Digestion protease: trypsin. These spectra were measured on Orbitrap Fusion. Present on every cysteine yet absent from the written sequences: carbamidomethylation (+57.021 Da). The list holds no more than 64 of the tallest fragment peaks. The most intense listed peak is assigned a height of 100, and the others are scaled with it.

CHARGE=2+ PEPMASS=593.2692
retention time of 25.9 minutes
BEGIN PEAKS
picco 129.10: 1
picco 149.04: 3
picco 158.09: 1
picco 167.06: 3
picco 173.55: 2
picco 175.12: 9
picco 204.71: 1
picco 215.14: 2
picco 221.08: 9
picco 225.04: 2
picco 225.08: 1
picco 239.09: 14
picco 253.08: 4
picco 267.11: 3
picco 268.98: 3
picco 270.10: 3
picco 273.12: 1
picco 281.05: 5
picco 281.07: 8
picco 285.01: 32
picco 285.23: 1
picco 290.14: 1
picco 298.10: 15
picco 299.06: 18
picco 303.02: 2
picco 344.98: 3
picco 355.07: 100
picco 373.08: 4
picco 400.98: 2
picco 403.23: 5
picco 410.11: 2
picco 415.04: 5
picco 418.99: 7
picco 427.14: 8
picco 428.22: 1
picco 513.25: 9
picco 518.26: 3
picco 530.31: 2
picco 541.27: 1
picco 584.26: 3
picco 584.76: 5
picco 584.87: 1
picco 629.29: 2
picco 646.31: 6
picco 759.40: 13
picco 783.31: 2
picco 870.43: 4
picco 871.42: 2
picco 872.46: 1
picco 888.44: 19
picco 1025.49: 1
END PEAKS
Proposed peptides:
1) CHELQDIDR - very high
PTMs: only the fixed ones | Chemical formula: C47H76N16O18S | Theoretical neutral mass: 1184.5244 Da | Error: -0.5 ppm | Intensity explained: 32% | Backbone bonds with an ion: 8 of 8 | Stretches of unproven order: none
Ions assigned: 175.12 = y(1), 290.14 = y(2), 403.23 = y(3), 518.26 = y(4), 646.31 = y(5), 759.40 = y(6), 888.44 = y(7), 1025.49 = y(8), 513.25 = y(8)^2, 298.10 = b(2), 427.14 = b(3), 783.31 = b(6), 158.09 = y(1)-NH3, 273.12 = y(2)-NH3, 629.29 = y(5)-NH3, 870.43 = y(7)-H2O, 871.42 = y(7)-NH3, 270.10 = a(2), 584.26 = precursor-H2O^2, 584.76 = precursor-NH3^2